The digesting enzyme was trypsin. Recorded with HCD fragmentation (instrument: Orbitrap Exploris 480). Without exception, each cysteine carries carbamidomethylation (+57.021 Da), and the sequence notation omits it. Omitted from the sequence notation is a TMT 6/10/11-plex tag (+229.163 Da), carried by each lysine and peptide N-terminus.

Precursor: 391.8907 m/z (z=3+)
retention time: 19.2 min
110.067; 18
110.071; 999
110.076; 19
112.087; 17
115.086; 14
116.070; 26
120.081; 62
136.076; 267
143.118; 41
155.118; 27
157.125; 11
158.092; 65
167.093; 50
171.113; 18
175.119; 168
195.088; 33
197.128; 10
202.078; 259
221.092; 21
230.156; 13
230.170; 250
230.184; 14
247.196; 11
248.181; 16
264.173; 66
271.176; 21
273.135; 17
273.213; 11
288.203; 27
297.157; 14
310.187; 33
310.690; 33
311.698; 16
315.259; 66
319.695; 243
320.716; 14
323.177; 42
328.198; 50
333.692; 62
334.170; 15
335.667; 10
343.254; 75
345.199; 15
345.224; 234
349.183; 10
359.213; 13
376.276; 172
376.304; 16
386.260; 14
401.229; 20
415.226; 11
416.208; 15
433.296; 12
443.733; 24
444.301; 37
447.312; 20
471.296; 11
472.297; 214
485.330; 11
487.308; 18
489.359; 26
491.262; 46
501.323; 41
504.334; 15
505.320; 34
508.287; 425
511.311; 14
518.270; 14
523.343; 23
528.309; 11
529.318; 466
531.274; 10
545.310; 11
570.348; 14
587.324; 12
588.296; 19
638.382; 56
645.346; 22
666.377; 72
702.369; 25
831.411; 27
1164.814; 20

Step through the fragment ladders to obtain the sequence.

Since the precursor at m/z 391.8907 has charge 3+, its neutral mass is 1172.650 Da.

In the y series, reading runs from the C-terminus and begins at water plus a proton (19.018):
y1 175.119: +156.101 = R
y2 288.203: +113.084 = L/I
y3 345.224: +57.021 = G
y4 508.287: +163.063 = Y
y5 645.346: +137.059 = H
y6 702.369: +57.023 = G
y7 831.411: +129.042 = E
MH+ - last y ion: 342.25 = L/I with the terminal +229.16

Reading the b ions from the N-terminus, with a proton (1.007) as the start:
b1 343.254: +342.247 = L/I with the terminal +229.16
b2 472.297: +129.043 = E
b3 529.318: +57.021 = G
b4 666.377: +137.059 = H

Peptide match LEGHYGIR; calc. mass 1172.650 Da. The ladders do not distinguish L from I.

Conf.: 0.99
Marked peaks: immonium H (110.07) | b3 (529.32) | y4 (508.29) | immonium Y (136.08) | whole tag (230.17) | y3 (345.22) | b2 (472.30) | y1 (175.12) | b1 (343.25) | b4 (666.38) | a1 (315.26) | y1-NH3 (158.09) | b4++ (333.69) | a4 (638.38) | y3-NH3 (328.20) | int(GH-CO) (167.09) | y4-NH3 (491.26) | y5++ (323.18) | a3 (501.32) | int(GI-CO) (143.12) | a2 (444.30) | int(GH) (195.09) | y7 (831.41) | y2 (288.20) | y6 (702.37) | b6++ (443.73) | y5 (645.35) | int(YG) (221.09) | y2-NH3 (271.18) | int(GI) (171.11) | immonium R-NH3 (112.09) | y7++ (416.21) | b3-H2O (511.31) | b5++ (415.23)